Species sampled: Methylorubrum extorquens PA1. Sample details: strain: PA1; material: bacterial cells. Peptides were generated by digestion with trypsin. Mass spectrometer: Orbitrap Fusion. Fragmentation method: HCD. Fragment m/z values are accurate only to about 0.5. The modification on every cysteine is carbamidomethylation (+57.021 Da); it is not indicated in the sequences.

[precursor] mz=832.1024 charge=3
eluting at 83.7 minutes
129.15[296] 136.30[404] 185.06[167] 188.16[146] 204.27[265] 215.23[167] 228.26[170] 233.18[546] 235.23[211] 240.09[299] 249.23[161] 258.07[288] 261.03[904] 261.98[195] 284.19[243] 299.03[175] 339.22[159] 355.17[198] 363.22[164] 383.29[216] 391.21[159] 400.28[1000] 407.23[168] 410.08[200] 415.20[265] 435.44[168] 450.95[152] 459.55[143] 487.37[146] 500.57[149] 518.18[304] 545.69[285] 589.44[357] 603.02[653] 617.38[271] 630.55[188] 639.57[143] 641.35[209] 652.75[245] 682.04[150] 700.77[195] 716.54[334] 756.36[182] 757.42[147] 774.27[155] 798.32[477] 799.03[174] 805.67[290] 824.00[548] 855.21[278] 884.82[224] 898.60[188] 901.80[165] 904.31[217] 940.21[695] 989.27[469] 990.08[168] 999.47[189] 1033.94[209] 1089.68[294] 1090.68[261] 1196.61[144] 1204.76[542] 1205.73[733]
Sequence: MEEQVAVIYAGVN(+0.98)GYLDKLPVGK (0.85)
PTMs: deamidation on N13
Error: +1.1 ppm
Share of listed intensity explained: 44%
Bond coverage: 13 of 22
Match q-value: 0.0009
Assigned peaks: 204.27 y2, 400.28 y4, 641.35 y6, 756.36 y7, 1089.68 y10, 1204.76 y11, 603.02 y11²⁺, 652.75 y12²⁺, 716.54 y14²⁺, 798.32 y15²⁺, 904.31 y17²⁺, 989.27 y19²⁺, 261.03 b2, 518.18 b4, 617.38 b5, 129.15 y1-H2O, 383.29 y4-NH3, 233.18 a2, 435.44 y8²⁺ or y12³⁺, 136.30 imm(Y)